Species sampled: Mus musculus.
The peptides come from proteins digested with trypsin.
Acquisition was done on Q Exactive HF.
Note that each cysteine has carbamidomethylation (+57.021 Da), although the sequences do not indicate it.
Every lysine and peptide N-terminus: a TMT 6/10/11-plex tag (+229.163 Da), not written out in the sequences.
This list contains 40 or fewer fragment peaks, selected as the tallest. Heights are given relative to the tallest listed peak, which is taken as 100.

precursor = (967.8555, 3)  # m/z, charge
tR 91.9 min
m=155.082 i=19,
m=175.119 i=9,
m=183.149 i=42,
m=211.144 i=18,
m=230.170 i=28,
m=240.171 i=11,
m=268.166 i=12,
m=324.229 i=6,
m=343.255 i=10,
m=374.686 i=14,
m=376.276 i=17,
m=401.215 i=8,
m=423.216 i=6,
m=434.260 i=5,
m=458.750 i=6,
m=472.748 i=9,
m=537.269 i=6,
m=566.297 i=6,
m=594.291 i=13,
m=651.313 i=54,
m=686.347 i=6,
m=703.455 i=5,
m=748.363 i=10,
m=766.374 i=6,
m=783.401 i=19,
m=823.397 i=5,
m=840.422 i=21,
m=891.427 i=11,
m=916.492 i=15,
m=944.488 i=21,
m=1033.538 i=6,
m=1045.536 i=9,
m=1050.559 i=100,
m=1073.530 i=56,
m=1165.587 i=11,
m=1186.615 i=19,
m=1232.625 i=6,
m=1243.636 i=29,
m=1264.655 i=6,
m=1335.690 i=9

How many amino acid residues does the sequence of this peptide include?
Number of residues: 26.

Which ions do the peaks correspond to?
1050.559 y10 | 1073.530 b8 | 651.313 b4 | 183.149 internal-PI-CO | 1243.636 b10 | 230.170 whole tag | 944.488 b7 | 840.422 y8 | 783.401 y7 | 155.082 internal-GP | 1186.615 b9 | 211.144 internal-PI | 916.492 a7 | 594.291 b3 | 268.166 internal-IGP | 1165.587 y11 | 748.363 b5 | 175.119 y1 | 1045.536 a8 | 1335.690 y13 | 401.215 y3 | 324.229 internal-PIL | 686.347 y6 | 1264.655 y12 | 766.374 y7-NH3 | 566.297 a3 | 1033.538 y10-NH3 | 823.397 y8-NH3 | 434.260 b2

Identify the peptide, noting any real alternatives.
FGCGPPVEIGPILAVDPLGPPTSPER
Match confidence: 99%
Other contenders: none

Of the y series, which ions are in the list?
y1, y3, y6, y7, y8, y10, y11, y12 and y13.

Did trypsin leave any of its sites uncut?
None were missed.

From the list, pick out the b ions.
b2, b3, b4, b5, b7, b8, b9 and b10.

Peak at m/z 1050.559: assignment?
The ion at m/z 1050.559 is y10, corresponding to the last 10 residues (PLGPPTSPER), charge 1+.